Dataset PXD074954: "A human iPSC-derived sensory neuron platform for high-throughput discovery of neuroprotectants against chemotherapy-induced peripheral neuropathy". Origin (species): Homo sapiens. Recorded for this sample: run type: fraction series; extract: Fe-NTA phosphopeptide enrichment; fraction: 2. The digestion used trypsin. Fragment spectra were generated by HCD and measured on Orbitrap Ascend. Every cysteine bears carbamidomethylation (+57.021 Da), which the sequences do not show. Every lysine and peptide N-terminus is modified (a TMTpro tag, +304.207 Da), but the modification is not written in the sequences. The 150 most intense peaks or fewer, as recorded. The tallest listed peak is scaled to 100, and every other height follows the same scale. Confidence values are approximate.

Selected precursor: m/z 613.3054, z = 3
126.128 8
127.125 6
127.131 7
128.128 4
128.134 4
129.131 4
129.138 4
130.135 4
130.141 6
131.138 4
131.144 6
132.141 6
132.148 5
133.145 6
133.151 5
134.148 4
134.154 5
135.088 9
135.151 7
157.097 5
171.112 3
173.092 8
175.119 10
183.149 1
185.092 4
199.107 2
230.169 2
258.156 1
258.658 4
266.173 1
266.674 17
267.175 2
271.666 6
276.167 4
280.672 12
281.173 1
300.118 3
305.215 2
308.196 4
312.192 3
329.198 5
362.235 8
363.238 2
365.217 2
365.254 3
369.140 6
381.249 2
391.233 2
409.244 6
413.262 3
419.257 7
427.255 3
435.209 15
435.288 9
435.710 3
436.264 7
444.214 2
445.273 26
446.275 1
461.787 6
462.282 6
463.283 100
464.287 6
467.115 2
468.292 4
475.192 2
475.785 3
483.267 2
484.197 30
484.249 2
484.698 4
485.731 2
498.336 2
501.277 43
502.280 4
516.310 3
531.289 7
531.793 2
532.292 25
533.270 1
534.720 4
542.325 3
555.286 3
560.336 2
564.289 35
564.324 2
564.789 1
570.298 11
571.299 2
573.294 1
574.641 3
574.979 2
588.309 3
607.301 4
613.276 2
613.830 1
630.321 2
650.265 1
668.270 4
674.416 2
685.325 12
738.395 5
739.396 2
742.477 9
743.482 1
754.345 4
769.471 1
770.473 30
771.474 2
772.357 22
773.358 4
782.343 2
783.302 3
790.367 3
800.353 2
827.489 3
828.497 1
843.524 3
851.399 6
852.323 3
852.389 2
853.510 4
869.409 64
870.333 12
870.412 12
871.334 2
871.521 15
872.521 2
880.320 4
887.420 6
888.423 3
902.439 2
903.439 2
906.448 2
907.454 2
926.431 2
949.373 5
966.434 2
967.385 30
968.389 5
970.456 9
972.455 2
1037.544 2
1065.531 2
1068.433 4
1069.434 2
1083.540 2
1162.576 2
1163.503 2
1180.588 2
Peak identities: 175.12 = y1; 276.17 = y2; 501.28 = y4; 668.27 = y5; 783.30 = y6; 870.33 = y7; 967.39 = y8; 484.20 = y8(2+); 1068.43 = y9; 534.72 = y9(2+); 362.24 = b1; 463.28 = b2; 560.34 = b3; 770.47 = b5; 871.52 = b6; 258.16 = y2-H2O; 483.27 = y4-H2O; 484.25 = y4-NH3; 570.30 = y5-H3PO4; 650.27 = y5-H2O; 685.33 = y6-H3PO4; 772.36 = y7-H3PO4; 852.32 = y7-H2O; 869.41 = y8-H3PO4; 949.37 = y8-H2O; 435.21 = y8-H3PO4(2+); 475.19 = y8-H2O(2+); 970.46 = y9-H3PO4; 485.73 = y9-H3PO4(2+); 1083.54 = y10-H3PO4; 1163.50 = y10-H2O; 1180.59 = y11-H3PO4; 445.27 = b2-H2O; 542.33 = b3-H2O; 853.51 = b6-H2O; 435.29 = a2; 742.48 = a5; 843.52 = a6; 607.30 = precursor-H2O(3+); 157.10 = int. PS-CO; 171.11 = int. TP-CO; 185.09 = int. PS; 199.11 = int. TP; 300.12 = int. PSD; 308.20 = int. PPL; 312.19 = int. PLT; 409.24 = int. TPPL; 467.12 = int. PSDS[Phospho]; 305.22 = intact tag; 126.13 = tag reporter; 127.13 = tag reporter; 127.13 = tag reporter; 128.13 = tag reporter; 128.13 = tag reporter; 129.13 = tag reporter; 129.14 = tag reporter; 130.14 = tag reporter; 130.14 = tag reporter; 131.14 = tag reporter; 131.14 = tag reporter; 132.14 = tag reporter; 132.15 = tag reporter; 133.15 = tag reporter; 133.15 = tag reporter; 134.15 = tag reporter; 134.15 = tag reporter; 135.15 = tag reporter; 363.24 = b1 isotope; 435.71 = y8-H3PO4(2+) isotope; 446.28 = b2-H2O isotope; 464.29 = b2 isotope; 484.70 = y8(2+) isotope; 502.28 = y4 isotope; 571.30 = y5-H3PO4 isotope; 743.48 = a5 isotope; 771.47 = b5 isotope; 773.36 = y7-H3PO4 isotope; 870.41 = y8-H3PO4 isotope; 871.33 = y7 isotope; 872.52 = b6 isotope; 968.39 = y8 isotope; 1069.43 = y9 isotope
Candidate: GTPPLTPSDS[Phospho]PQTR, probability 99%
Chemical formula: C69[13C]7H126N19[15N]2O29P
Monoisotopic mass: 1836.8943 Da
Mass error: +0.0 ppm
Protein: Zinc finger CCHC domain-containing protein 8 (ZCCHC8, Q6NZY4)
Residues: 491-504
Species: Homo sapiens
Measured neutral mass: 1836.894 Da
Stretches of unproven order: P4-L5, P11-Q12